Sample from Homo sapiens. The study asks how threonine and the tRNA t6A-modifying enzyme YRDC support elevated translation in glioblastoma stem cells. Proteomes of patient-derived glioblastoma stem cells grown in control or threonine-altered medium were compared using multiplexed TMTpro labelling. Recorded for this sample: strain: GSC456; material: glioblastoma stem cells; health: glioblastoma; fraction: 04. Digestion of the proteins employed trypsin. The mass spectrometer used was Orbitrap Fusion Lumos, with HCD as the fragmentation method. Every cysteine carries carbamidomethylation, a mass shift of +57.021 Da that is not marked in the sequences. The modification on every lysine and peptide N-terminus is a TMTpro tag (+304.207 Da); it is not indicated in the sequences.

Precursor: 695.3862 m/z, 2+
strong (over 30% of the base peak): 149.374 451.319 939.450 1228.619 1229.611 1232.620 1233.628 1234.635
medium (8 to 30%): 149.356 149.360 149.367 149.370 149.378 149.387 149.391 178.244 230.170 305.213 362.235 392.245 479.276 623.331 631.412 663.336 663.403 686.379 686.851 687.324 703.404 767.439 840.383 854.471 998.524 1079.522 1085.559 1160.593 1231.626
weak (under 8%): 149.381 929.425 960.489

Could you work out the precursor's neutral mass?
That works out to 1388.758 Da: (m/z − 1.00728) × 2.

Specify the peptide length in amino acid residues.
It contains 8 residues.

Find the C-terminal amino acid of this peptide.
K = lysine.

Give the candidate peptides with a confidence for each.
SSGSGCVK, secure

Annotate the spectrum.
{"y1": 451.319, "b7": 939.450, "y7": 998.524, "parent-H2O++": 686.379, "b6": 840.383, "y4": 767.439, "intact tag": 305.213, "b1": 392.245, "b2": 479.276, "y5": 854.471, "b4": 623.331}

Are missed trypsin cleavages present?
No, none.

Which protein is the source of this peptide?
Protein FAM185A (FAM185A, Q8N0U4), residues 156 to 163.